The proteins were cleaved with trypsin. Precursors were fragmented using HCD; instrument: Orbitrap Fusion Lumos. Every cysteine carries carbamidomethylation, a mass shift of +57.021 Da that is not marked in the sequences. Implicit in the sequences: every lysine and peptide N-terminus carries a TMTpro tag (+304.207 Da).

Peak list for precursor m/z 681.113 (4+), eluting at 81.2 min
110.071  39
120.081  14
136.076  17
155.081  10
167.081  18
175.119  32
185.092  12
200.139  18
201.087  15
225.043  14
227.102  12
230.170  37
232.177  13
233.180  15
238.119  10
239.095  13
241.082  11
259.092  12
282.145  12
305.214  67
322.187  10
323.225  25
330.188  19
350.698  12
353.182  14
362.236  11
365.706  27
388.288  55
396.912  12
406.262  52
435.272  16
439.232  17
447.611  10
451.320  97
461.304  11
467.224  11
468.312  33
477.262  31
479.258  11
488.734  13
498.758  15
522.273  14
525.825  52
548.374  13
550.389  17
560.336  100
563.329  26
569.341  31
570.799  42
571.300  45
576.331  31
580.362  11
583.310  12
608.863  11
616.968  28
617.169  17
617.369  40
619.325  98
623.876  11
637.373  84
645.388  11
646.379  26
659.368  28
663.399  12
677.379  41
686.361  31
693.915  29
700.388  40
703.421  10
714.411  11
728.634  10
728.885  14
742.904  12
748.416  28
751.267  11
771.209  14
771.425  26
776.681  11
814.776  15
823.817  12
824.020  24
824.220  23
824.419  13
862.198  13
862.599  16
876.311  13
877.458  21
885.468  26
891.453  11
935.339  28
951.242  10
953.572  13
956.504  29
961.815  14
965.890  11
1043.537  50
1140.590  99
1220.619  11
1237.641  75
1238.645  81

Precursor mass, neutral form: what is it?
2720.423 Da, which is the difference m/z − 1.00728 multiplied by 4.

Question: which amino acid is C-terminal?
R (arginine).

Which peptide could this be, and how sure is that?
  TPKDS[Phospho]PGIPPSANAHQLFR (confidence 0.99)

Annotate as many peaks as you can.
immonium H 110.071; immonium F 120.081; int. PG 155.081; int. PS-H2O 167.081; y1 175.119; int. PS 185.092; int. PPS 282.145; whole tag 305.214; y2 322.187; y5++ 350.698; int. PPSA 353.182; b1 406.262; y3 435.272; int. PPSAN 467.224; b3++ 468.312; y9++ 522.273; b4++ 525.825; b5-H3PO4++ 560.336; y4 563.329; y10++ 570.799; y10++ isotope 571.300; b6-H3PO4++ 608.863; y11++ 619.325; b7-H3PO4++ 637.373; int. PKD 645.388; b7++ 686.361; b8-H3PO4++ 693.915; y5 700.388; b8++ 742.904; y6 771.425; y7 885.468; y8 956.504; y9 1043.537; y10 1140.590; y11-NH3 1220.619; y11 1237.641; y11 isotope 1238.645

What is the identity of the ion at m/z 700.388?
The annotation at m/z 700.388 is y5, which stands for the last 5 residues (HQLFR), charge 1+.

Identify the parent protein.
Ribosomal protein S6 kinase alpha-3 (RPS6KA3, P51812), residues 365 to 383.

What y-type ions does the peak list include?
y1, y2, y3, y4, y5, y6, y7, y8, y9, y10 and y11.

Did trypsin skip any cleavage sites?
1: after K3.